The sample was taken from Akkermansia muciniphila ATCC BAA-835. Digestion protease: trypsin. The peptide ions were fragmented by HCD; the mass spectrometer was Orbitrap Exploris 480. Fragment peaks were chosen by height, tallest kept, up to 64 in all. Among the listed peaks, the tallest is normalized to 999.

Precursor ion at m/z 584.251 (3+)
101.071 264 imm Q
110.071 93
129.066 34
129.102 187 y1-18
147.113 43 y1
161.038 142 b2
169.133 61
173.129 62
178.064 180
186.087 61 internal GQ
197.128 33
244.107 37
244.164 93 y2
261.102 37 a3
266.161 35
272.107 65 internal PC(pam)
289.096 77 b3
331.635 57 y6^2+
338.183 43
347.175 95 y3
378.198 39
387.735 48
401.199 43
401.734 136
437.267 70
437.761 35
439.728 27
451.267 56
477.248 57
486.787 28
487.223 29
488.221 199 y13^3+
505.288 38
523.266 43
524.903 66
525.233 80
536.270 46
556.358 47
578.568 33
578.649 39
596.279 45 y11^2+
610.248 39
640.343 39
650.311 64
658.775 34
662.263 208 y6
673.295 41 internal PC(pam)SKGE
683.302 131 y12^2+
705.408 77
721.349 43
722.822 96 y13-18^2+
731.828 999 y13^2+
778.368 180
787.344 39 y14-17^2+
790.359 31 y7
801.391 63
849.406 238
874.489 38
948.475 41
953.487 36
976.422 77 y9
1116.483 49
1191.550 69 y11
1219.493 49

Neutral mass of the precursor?
With 1.00728 as the proton mass, (m/z − 1.00728) × 3 = 1749.731 Da.

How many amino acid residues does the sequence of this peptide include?
It has 16 residues.

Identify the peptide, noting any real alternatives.
1. CGQPC(pam)SKGEKPCDCPK: fairly high, 90%